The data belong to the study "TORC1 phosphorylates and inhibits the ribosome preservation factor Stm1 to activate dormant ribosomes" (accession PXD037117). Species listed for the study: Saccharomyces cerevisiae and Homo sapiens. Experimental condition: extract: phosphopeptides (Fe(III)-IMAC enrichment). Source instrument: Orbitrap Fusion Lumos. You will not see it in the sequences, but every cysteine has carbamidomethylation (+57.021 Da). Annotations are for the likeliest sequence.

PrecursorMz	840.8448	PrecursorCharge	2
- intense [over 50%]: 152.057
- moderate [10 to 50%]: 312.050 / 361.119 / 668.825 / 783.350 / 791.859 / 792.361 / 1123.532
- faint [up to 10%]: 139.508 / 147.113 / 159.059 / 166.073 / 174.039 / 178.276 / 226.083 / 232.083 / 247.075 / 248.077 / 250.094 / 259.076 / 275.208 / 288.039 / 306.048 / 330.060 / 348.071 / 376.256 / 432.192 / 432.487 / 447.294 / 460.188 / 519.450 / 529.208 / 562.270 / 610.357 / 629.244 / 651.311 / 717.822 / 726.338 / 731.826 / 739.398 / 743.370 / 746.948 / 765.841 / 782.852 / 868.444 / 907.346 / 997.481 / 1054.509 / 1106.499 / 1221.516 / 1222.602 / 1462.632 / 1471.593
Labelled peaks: 147.11 is y1, 275.21 is y2, 376.26 is y3, 447.29 is y4, 610.36 is y5, 739.40 is y6, 868.44 is y7, 997.48 is y8, 1054.51 is y9, 1221.52 is y10, 247.08 is b2, 361.12 is b3, 460.19 is b4, 1123.53 is y10-H3PO4, 562.27 is y10-H3PO4++, 1222.60 is y11-H3PO4, 668.83 is y12-H3PO4++, 726.34 is y13-H3PO4++, 529.21 is b5-H3PO4, 432.19 is a4, 791.86 is parent-H3PO4++, 792.36 is parent-H3PO4++ isotope
Peptide: MDNVS[+79.9663]GEEEYATKK (99%)
Modified residues: phosphorylation on S5; Chemical formula: C66H106N17O30PS; Error: +0.0 ppm; Explained intensity: 48%; Bonds covered: 12 of 13; Observed mass: 1679.675 Da; Stretches of unproven order: M1-D2